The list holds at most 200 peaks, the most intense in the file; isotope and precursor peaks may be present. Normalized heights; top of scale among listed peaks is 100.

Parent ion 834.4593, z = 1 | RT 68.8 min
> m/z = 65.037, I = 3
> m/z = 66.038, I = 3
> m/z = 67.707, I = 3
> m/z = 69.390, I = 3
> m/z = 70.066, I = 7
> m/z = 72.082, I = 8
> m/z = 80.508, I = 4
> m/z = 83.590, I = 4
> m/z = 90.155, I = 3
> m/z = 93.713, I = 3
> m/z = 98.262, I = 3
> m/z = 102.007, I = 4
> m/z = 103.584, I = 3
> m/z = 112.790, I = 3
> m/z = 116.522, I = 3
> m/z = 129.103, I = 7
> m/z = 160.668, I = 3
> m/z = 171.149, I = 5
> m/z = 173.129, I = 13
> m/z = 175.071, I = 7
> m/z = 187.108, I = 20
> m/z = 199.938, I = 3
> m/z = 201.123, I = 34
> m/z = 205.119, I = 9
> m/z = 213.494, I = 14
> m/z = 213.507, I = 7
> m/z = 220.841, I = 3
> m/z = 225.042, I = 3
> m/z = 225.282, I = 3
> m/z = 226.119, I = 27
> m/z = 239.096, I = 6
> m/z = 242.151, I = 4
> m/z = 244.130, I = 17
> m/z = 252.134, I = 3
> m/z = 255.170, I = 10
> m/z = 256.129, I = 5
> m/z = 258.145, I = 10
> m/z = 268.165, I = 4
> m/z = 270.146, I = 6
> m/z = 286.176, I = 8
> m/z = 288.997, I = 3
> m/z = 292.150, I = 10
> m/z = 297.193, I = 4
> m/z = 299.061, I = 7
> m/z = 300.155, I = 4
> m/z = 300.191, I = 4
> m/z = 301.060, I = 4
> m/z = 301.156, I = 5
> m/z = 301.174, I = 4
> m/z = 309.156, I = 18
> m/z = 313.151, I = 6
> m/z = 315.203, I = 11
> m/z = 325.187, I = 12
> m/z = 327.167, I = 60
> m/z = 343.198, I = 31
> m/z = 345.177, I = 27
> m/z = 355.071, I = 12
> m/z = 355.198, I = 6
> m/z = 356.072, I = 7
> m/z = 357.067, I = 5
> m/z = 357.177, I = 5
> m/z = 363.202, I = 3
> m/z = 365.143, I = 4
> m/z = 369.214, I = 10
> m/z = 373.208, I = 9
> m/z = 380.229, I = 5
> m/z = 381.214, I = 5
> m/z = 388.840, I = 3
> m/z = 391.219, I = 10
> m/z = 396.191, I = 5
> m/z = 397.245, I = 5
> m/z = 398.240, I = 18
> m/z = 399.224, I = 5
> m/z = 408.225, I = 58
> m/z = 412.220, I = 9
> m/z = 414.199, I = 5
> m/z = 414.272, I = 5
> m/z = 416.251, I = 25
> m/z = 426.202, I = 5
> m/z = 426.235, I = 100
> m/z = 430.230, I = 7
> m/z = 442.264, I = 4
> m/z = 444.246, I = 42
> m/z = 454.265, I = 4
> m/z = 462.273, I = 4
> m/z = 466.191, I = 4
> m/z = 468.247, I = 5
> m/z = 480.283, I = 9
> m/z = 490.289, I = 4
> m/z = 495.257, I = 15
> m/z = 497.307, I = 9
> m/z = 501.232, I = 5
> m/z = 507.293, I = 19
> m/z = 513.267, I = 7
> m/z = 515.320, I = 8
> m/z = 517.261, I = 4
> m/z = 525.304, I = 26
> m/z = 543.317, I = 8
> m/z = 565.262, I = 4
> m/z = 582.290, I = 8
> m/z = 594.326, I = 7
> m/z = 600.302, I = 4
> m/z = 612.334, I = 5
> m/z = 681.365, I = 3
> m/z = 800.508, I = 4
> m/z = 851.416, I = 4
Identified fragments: 205.119 (y2), 292.150 (y3), 391.219 (y4), 490.289 (y5), 201.123 (b2), 258.145 (b3), 345.177 (b4), 444.246 (b5), 543.317 (b6), 187.108 (y2-H2O), 373.208 (y4-H2O), 327.167 (b4-H2O), 426.235 (b5-H2O), 525.304 (b6-H2O), 612.334 (b7-H2O), 173.129 (a2), 416.251 (a5), 515.320 (a6), 226.119 (VGS-H2O internal), 244.130 (VGS internal), 268.165 (SVV-H2O internal), 286.176 (SVV internal), 343.198 (VGSV internal), 72.082 (imm. V)
Peptide call: TVGSVVSSV
Confidence: near certain
Could also be: none close
PTMs: none; Theoretical neutral mass: 833.4494 Da; Share of listed intensity explained: 49%; Protein: YTH domain-containing family protein 1 (YTHDF1, Q9BYJ9); Protein positions: 202-210; Observed mass: 833.452 Da; Order not fixed by the main ion series: T1-V2, S8-V9

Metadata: Derived from Homo sapiens. Conditions of this sample: strain: HAP1; material: cultured cells; extract: HLA class I immunopeptides (W6/32 immunoprecipitation). The peptides went into the measurement without being digested by a protease. MS/MS on Q Exactive HF, fragmentation by HCD.